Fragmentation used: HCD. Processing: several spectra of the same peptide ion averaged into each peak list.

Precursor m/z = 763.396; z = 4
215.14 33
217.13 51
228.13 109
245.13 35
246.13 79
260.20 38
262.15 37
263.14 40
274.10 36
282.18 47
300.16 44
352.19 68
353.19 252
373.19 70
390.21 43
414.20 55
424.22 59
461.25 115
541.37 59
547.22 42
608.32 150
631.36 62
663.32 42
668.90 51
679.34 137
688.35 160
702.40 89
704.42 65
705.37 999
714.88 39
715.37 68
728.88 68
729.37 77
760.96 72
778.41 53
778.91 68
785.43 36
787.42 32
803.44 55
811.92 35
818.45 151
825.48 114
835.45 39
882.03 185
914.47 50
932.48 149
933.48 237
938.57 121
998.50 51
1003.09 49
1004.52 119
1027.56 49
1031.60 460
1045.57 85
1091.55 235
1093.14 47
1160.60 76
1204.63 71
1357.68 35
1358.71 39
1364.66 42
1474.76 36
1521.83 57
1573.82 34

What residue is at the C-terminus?
R, arginine.

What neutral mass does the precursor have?
M = (m/z − 1.00728) × 4 = 3049.555 Da.

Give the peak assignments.
internal PF-CO at 217.13, internal PF at 245.13, y2 at 262.15, internal SAD at 274.10, internal ADL at 300.16, y6(2+) at 353.19, b3-NH3 at 373.19, b3 at 390.21, y4 at 461.25, y5 at 608.32, b5 at 631.36, b12-H2O(2+) at 679.34, b12(2+) at 688.35, b6 at 702.40, y6 at 705.37, b13-H2O(2+) at 728.88, b13-NH3(2+) at 729.37, b14-H2O(2+) at 778.41, b14-NH3(2+) at 778.91, b7-H2O at 785.43, b14(2+) at 787.42, b7 at 803.44, y7 at 818.45, b15-NH3(2+) at 835.45, b8-H2O at 914.47, b8 at 932.48, y8 at 933.48, y9 at 1004.52, b9-H2O at 1027.56, b9 at 1045.57, y10 at 1091.55, b10 at 1160.60, y11 at 1204.63, b12-H2O at 1357.68, y12 at 1364.66, b13 at 1474.76, b14 at 1573.82

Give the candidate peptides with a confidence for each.
KFNQLATEIDNTVVLC[+57.0215]ISADLPFAQSR
Est. probability: 0.99
Not ruled out: none

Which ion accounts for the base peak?
You are looking at y6 at m/z 705.37, which corresponds to the last 6 residues (PFAQSR), charge 1+.

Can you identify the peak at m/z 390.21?
The peak at m/z 390.21 is b3: the first 3 residues (KFN), charge 1+.